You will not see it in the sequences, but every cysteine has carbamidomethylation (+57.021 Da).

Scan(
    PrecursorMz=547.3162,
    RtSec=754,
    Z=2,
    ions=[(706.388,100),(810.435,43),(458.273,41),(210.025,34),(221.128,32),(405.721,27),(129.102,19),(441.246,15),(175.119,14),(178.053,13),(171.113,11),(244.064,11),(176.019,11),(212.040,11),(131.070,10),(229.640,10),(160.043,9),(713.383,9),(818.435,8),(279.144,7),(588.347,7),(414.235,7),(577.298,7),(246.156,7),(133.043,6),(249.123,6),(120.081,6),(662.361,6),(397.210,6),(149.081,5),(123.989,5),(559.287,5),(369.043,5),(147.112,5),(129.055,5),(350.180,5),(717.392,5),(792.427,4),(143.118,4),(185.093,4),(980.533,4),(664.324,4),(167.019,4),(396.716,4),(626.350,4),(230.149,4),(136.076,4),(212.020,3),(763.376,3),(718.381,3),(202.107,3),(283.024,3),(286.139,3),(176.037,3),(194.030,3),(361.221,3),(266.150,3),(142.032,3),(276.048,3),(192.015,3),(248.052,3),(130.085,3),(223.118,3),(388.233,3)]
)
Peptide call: IGIPSTKYSK
Estimated probability: 0.99
Calculated monoisotopic mass: 1092.6179 Da; Mass error: -0.1 ppm; Explained intensity: 26%; Bond coverage: 7 of 9; Protein match: Endoribonuclease Dicer (Dicer1, Q8R418); Organism: Mus musculus; Measured neutral mass: 1092.618 Da
Fragment ions: 129.102: y1-H2O, 130.085: y1-NH3, 136.076: Y immonium, 143.118: a2, 147.112: y1, 171.113: b2, 286.139: int PST, 396.716: y7-H2O^2, 397.210: y3, 405.721: y7^2, 414.235: int PSTK, 577.298: int PSTKY, 626.350: y5, 713.383: y6, 792.427: y7-H2O, 810.435: y7, 980.533: y9

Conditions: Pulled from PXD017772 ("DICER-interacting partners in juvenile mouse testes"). Sample source (organism): Mus musculus. The study asks which proteins interact with the endonuclease DICER in male germ cells, as part of work on DICER's role in processing pericentric major satellite repeat transcripts during spermatogenesis. DICER was immunoprecipitated from juvenile mouse testis lysate in two replicates and compared with a rabbit IgG control immunoprecipitation. Proteins were digested with trypsin. How were the spectra acquired? On Q Exactive HF-X, using HCD.